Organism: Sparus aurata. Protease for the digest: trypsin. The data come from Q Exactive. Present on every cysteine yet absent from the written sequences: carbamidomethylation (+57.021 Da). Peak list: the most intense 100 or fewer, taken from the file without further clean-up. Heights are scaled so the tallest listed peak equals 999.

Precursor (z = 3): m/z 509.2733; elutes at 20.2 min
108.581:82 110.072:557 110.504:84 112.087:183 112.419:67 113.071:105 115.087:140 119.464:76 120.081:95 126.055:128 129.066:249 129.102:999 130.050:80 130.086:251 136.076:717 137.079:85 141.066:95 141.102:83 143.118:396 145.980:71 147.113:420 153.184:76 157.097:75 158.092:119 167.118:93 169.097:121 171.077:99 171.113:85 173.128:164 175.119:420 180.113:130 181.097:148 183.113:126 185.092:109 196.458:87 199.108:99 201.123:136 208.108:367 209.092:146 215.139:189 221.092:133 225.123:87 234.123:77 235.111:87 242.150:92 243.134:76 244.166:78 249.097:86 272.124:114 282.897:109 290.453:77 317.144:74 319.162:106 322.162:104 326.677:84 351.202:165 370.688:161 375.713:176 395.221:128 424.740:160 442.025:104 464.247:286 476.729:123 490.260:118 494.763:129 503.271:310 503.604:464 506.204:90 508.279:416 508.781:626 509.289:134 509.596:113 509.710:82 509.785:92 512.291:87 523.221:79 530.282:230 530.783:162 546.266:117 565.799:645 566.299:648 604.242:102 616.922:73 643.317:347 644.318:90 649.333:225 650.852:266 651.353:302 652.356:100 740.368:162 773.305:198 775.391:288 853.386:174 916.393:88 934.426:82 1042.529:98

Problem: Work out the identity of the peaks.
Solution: 566.299: y11 2+ M+1; 565.799: y11 2+; 503.604: p-NH3 3+; 175.119: y1; 208.108: b2-H2O; 503.271: p-H2O 3+; 651.353: y13 2+ M+1; 775.391: y7; 464.247: y4; 650.852: y13 2+; 530.282: y10 2+; 112.087: R-NH3 immonium; 530.783: y10 2+ M+1; 424.740: b9 2+; 209.092: b2-NH3; 494.763: y9 2+; 158.092: y1-NH3; 1042.529: y10-NH3; 242.150: internal AVA

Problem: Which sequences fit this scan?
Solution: QPAVAAGRPVDTTSR
Estimated probability: 0.99